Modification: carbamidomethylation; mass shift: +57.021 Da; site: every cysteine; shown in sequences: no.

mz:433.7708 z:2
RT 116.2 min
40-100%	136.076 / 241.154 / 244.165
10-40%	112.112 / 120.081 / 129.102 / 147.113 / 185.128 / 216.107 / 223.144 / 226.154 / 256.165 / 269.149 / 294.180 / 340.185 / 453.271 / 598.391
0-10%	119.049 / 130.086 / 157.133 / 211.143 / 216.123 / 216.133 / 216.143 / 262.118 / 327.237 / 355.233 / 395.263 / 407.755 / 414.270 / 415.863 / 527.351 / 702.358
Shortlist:
1. [Delta:H(2)C(2)]-ELALAVPK [fairly high, 90%]
Theoretical neutral mass: 865.5273 Da
Explained intensity: 69%
Source protein: Hydroxylamine reductase (hcp, B9LA15)
Residues: 336-343
Peak assignments: 129.102 = y(1)-H2O; 130.086 = y(1)-NH3; 147.113 = y(1); 157.133 = internal-LA-CO; 185.128 = internal-LA; 226.154 = y(2)-H2O; 241.154 = a(2); 244.165 = y(2); 256.165 = internal-ALA; 269.149 = b(2); 340.185 = b(3); 355.233 = internal-ALAV; 414.270 = y(4); 453.271 = b(4); 527.351 = y(5); 598.391 = y(6)

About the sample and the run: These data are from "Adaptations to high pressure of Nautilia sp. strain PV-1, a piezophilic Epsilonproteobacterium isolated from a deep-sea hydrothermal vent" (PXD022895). The sample analysed here came from Nautilia sp. PV-1. Sample details: strain: PV-1; material: cells; genome: NZ_CP026530. Peptides were produced with trypsin as the protease. MS used: Q Exactive HF.